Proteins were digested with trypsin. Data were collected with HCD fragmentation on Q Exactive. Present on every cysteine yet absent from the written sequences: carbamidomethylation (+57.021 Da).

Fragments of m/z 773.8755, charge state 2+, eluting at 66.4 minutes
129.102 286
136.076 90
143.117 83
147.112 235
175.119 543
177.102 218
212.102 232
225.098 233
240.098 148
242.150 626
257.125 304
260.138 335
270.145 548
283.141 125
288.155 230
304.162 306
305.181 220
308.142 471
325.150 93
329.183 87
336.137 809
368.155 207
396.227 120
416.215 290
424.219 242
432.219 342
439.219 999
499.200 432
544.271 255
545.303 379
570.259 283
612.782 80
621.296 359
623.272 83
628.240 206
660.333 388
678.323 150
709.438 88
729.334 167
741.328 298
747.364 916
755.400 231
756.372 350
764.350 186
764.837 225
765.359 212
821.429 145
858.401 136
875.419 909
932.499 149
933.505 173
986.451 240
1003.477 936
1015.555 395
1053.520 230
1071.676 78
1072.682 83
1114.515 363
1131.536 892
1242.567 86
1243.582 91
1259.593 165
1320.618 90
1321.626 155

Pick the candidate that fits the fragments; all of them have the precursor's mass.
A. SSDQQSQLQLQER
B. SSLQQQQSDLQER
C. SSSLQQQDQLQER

B, peptide SSLQQQQSDLQER.

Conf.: almost certain
Matched peaks: 175.119 [y1 +R], 304.162 [y2 +E], 432.219 [y3 +Q], 545.303 [y4 +L], 660.333 [y5 +D], 747.364 [y6 +S], 875.419 [y7 +Q], 1003.477 [y8 +Q], 1131.536 [y9 +Q], 1259.593 [y10 +Q], 288.155 [b3 +SSL], 416.215 [b4 +Q], 544.271 [b5 +Q], 1243.582 [b11], 858.401 [y7-NH3], 986.451 [y8-NH3], 1114.515 [y9-NH3], 1242.567 [y10-NH3], 621.296 [y10-H2O^2], 678.323 [y11-NH3^2], 270.145 [b3-H2O], 765.359 [parent-NH3^2], 242.150 [int(LQ)], 257.125 [int(QQ)], 329.183 [int(SLQ)]